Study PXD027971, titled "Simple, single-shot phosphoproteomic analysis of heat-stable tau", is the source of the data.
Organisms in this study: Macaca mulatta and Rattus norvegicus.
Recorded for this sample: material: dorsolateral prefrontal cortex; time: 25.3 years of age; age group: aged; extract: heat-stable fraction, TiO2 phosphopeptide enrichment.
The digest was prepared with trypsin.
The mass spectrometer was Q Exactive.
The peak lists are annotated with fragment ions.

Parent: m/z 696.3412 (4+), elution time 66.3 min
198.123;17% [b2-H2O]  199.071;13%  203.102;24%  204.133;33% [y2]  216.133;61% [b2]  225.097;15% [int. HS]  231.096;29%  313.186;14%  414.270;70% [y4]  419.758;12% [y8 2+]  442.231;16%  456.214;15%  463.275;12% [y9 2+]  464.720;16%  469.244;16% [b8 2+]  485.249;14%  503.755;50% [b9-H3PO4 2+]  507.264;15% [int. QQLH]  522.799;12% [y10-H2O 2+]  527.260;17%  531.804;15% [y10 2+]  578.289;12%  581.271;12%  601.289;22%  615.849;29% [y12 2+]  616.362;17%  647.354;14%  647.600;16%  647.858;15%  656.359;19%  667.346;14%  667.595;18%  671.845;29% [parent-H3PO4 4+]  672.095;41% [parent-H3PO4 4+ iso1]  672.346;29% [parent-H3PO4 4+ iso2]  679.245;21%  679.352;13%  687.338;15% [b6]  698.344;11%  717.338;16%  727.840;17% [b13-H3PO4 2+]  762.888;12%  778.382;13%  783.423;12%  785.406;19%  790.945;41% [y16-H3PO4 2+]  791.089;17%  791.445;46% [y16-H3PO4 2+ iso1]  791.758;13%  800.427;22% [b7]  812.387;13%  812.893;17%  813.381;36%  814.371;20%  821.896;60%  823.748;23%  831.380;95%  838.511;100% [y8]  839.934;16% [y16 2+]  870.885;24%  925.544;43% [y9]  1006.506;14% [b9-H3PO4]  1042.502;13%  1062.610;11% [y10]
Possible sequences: {"SKSQQQLHS(ph)PALS(ph)PAHSPAKQPLGK": "90%"}
Chemical formula: C114H190N36O41P2 | Calculated mass: 2781.3364 Da | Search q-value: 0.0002 | Precursor neutral mass: 2781.336 Da | Order taken from the database: S1-K2, S3-Q6, P10-S13, P14-A15, P18-Q21, P22-L23, G24-K25